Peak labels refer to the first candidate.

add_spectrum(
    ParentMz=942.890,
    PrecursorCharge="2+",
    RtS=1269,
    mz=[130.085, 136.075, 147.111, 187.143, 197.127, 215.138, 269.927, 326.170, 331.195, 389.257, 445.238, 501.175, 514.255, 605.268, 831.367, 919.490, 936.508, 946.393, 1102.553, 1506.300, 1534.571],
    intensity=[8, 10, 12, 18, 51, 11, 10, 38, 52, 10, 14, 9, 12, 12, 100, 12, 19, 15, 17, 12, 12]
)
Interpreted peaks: 147.11: y1 +K, 331.20: y3 +PS, 445.24: y4 +N, 605.27: y5 +C[Carbamidomethyl], 831.37: y7 +PE, 946.39: y8 +D, 215.14: b2 +LT, 130.09: y1-17, 197.13: b2-18, 326.17: b3-18, 187.14: a2, 501.18: int(PEC[Carbamidomethyl]N), 136.08: imm Y
Call: LTEYNNGM[Oxidation]DPEC[Carbamidomethyl]NPSK
Reliability: 0.90
Next best: n/a
Modified residues: oxidation on M8 and carbamidomethylation on C12
Formula: C76H117N21O31S2
Calculated mass: 1883.7666 Da
Bond coverage: 7 of 15
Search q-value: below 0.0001
From protein: PITH domain-containing protein (PTTT1_LOCUS5019, A0A8J9X1C1)
Protein positions: 6-21
Order not shown by the fragments: L1-T2, E3-M8, P10-E11, P14-S15

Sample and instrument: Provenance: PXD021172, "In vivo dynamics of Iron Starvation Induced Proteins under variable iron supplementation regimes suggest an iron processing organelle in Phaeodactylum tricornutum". Sample source (organism): Phaeodactylum tricornutum. Sample conditions: material: cells. Proteins were proteolysed with trypsin. Recorded on Q Exactive Plus.